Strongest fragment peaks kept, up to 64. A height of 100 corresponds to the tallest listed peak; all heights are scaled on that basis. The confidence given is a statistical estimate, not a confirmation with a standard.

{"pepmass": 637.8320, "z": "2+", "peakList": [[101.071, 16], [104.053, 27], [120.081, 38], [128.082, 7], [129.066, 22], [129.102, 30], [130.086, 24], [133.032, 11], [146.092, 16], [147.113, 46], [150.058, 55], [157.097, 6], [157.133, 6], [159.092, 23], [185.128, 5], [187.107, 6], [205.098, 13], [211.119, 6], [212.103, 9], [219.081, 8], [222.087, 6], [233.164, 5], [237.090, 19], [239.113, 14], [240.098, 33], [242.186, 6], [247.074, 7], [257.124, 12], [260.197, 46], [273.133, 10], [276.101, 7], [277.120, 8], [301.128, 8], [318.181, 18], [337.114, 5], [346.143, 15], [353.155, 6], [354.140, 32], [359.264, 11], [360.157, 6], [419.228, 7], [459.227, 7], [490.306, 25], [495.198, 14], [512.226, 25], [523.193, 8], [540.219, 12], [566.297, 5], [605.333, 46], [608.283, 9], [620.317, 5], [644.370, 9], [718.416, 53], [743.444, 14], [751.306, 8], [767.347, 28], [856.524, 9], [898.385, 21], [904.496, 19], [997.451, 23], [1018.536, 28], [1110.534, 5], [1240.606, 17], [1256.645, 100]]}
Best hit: QQNWIDMVLK, 99%
Mods: none
Chemical formula: C57H91N15O16S
Explained intensity: 56%
Observed mass: 1273.649 Da
Order not fixed by the main ion series: none
Explained peaks: 101.071: a1, 104.053: imm. M, 129.102: y1-H2O, 130.086: y1-NH3, 147.113: y1, 159.092: imm. W, 219.081: internal-DM-CO, 239.113: b2-H2O, 240.098: b2-NH3, 242.186: y2-H2O, 247.074: internal-DM, 257.124: b2, 260.197: y2, 273.133: internal-NW-CO, 301.128: internal-NW, 346.143: internal-DMV, 353.155: b3-H2O, 354.140: b3-NH3, 359.264: y3, 360.157: internal-IDM, 459.227: internal-IDMV, 490.306: y4, 540.219: b4-NH3, 605.333: y5, 718.416: y6, 767.347: b6-H2O, 898.385: b7-H2O, 904.496: y7, 997.451: b8-H2O, 1018.536: y8, 1110.534: b9-H2O

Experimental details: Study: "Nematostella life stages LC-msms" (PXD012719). Origin (species): Nematostella vectensis. The proteins had been digested by trypsin. Spectrometer: Q Exactive. Peaks come from MaxQuant's processed lists, in which most multiply charged fragments are given as 1+.